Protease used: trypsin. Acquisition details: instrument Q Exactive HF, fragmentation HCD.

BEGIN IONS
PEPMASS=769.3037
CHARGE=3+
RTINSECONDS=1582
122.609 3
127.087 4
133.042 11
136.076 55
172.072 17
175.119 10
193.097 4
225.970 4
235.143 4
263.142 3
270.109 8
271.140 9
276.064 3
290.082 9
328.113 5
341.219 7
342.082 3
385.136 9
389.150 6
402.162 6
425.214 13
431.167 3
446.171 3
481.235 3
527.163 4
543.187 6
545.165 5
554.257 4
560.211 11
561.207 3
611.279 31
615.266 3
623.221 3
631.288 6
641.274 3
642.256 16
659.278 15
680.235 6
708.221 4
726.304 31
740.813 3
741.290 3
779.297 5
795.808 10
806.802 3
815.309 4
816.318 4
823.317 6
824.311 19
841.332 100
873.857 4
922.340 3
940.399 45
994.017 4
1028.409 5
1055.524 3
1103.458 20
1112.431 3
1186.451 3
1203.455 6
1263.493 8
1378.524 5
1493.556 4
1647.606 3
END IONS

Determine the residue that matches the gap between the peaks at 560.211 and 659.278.
The spacing comes out at 99.067. That corresponds to valine (V), residue mass 99.068.

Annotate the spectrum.
175.119: y1 +R, 425.214: y3 +SY, 554.257: y4 +E, 611.279: y5 +G, 726.304: y6 +D, 841.332: y7 +D, 940.399: y8 +V, 1103.458: y9 +Y, 1263.493: y10 +C[Carbamidomethyl], 1378.524: y11 +D, 1493.556: y12 +D, 795.808: y13²⁺ +P, 1647.606: y14 +G, 824.311: y14²⁺, 873.857: y15²⁺ +V, 172.072: b2 +GN, 271.140: b3 +V, 431.167: b4 +C[Carbamidomethyl], 560.211: b5 +E, 659.278: b6 +V, 1203.455: b11, 823.317: y7-H2O, 815.309: y14-H2O²⁺, 543.187: b5-NH3, 641.274: b6-H2O, 642.256: b6-NH3, 631.288: a6, 270.109: int GPD, 276.064: int DC[Carbamidomethyl], 290.082: int C[Carbamidomethyl]E, 328.113: int PDD, 385.136: int GPDD, 389.150: int VC[Carbamidomethyl]E, 446.171: int C[Carbamidomethyl]EVG, 133.042: immonium C(cam), 136.076: immonium Y

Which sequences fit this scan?
GNVC[Carbamidomethyl]EVGPDDC[Carbamidomethyl]YVDDGESYR
Conf.: 99%

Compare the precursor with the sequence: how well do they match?
The error is -0.3 ppm, given a calculated m/z of 769.3039.

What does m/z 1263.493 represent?
Identity of m/z 1263.493: y10 - the last 10 residues (CYVDDGESYR), charge 1+.

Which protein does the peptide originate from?
trypsin (A0A8D3AIM7), residues 150 to 169; number of other genes with the same peptide: 2.